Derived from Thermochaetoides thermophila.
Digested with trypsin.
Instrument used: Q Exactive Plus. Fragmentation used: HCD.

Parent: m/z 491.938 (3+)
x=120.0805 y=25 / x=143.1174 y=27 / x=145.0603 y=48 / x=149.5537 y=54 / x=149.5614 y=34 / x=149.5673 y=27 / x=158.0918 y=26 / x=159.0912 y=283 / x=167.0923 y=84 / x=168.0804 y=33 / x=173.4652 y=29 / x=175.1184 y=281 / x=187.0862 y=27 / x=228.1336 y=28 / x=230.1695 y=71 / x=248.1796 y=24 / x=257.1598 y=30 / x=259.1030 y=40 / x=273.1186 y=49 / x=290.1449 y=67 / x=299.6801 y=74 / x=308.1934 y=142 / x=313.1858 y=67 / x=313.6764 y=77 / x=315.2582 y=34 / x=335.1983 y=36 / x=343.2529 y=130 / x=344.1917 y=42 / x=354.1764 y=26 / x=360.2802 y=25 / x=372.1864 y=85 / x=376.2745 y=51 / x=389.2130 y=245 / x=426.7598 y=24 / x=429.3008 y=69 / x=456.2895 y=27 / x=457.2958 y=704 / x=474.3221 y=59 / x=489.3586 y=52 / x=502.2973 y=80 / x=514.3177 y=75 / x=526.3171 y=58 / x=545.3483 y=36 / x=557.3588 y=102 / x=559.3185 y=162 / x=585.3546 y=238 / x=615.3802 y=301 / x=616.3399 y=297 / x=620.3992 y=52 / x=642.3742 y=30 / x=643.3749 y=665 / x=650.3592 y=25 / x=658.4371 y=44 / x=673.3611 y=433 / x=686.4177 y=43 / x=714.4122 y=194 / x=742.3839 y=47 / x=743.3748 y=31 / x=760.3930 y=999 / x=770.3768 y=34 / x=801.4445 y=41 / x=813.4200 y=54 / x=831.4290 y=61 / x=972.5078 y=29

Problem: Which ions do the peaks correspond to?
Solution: 145.0603 = internal SG | 158.0918 = y1-NH3 | 159.0912 = immonium W | 175.1184 = y1 | 228.1336 = internal GGL | 230.1695 = cleaved tag | 259.1030 = internal SGGG | 273.1186 = y2-NH3 | 290.1449 = y2 | 315.2582 = a1 | 343.2529 = b1 | 372.1864 = y3-NH3 | 389.2130 = y3 | 429.3008 = a2 | 457.2958 = b2 | 502.2973 = y4 | 559.3185 = y5 | 615.3802 = a3 | 616.3399 = y6 | 643.3749 = b3 | 673.3611 = y7 | 686.4177 = a4 | 714.4122 = b4 | 742.3839 = y8-H2O | 760.3930 = y8 | 801.4445 = b5 | 813.4200 = y9-H2O | 831.4290 = y9 | 972.5078 = b8

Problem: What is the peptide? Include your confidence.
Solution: [TMT6plex]-LNWASGGGLVDR, firm

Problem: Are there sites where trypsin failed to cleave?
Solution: No, none.